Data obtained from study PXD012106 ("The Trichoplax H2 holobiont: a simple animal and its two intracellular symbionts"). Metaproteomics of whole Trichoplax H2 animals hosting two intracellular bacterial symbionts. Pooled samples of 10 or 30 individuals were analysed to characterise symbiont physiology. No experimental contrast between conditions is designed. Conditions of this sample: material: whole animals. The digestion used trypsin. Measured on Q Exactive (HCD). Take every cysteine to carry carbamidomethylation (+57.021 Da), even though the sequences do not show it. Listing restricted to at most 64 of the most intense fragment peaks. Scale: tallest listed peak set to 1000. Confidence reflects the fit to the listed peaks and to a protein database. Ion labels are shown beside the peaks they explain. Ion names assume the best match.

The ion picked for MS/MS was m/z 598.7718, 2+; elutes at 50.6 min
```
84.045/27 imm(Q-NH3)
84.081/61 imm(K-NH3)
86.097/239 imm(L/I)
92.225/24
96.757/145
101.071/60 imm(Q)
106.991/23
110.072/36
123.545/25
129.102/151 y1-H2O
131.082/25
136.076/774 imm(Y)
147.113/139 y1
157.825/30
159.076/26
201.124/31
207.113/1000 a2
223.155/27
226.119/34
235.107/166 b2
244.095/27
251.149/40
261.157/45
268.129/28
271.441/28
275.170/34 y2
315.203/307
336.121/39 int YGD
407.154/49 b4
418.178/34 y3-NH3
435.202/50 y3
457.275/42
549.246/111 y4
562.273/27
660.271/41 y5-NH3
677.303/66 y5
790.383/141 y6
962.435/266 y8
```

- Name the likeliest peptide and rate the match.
  - AYGDIQNCQK, confident

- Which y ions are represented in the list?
  y1, y2, y3, y4, y5, y6 and y8.